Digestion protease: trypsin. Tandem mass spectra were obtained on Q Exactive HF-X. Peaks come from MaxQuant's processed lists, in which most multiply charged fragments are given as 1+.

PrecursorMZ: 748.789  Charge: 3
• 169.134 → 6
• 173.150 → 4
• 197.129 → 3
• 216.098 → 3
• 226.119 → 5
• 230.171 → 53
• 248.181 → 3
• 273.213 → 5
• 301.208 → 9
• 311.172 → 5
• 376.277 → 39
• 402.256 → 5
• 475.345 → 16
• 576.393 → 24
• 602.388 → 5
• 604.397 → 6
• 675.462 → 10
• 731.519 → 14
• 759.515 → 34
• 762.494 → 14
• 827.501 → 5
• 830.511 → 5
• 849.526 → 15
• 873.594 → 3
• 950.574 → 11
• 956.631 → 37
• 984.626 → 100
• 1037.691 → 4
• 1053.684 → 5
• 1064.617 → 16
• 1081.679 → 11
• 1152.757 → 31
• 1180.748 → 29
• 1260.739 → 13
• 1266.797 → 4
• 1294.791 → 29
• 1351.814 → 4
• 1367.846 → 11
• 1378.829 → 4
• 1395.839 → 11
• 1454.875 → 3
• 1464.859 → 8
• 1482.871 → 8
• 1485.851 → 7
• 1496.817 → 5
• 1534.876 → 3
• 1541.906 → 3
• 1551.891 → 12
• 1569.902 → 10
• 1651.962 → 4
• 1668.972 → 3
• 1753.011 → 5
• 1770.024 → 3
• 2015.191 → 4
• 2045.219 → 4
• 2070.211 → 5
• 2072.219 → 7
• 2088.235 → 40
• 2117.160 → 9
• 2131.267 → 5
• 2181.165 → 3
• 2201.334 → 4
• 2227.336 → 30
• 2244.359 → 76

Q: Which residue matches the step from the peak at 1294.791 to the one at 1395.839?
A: The residue matching the gap of 101.048 is threonine (T), residue mass 101.048.

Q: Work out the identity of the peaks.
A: {"376.277": "y1", "475.345": "y2", "576.393": "y3", "675.462": "y4", "762.494": "y5", "849.526": "y6", "950.574": "y7", "1064.617": "y8", "1260.739": "y10", "1485.851": "y12", "301.208": "b1", "402.256": "b2", "759.515": "b3", "984.626": "b5", "1081.679": "b6", "1180.748": "b7", "1294.791": "b8", "1395.839": "b9", "1482.871": "b10", "1569.902": "b11", "1668.972": "b12", "1770.024": "b13", "1464.859": "b10-H2O", "1551.891": "b11-H2O", "273.213": "a1", "731.519": "a3", "956.631": "a5", "1053.684": "a6", "1152.757": "a7", "1266.797": "a8", "1367.846": "a9", "1454.875": "a10", "1541.906": "a11", "2244.359": "p", "169.134": "int. PV-CO", "197.129": "int. PV", "216.098": "int. NT", "226.119": "int. PQ", "311.172": "int. PVN", "230.171": "whole tag"}

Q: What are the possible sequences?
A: (+229.16)-ATK(+229.16)PQPVNTSSVTVK(+229.16)
Posterior probability: 0.99
Alternatives: n/a

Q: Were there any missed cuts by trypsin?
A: Zero missed sites.

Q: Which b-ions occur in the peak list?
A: b1, b2, b3, b5, b6, b7, b8, b9, b10, b11, b12 and b13.

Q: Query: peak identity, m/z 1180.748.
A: Identity of m/z 1180.748: b7 - the first 7 residues (ATKPQPV), charge 1+.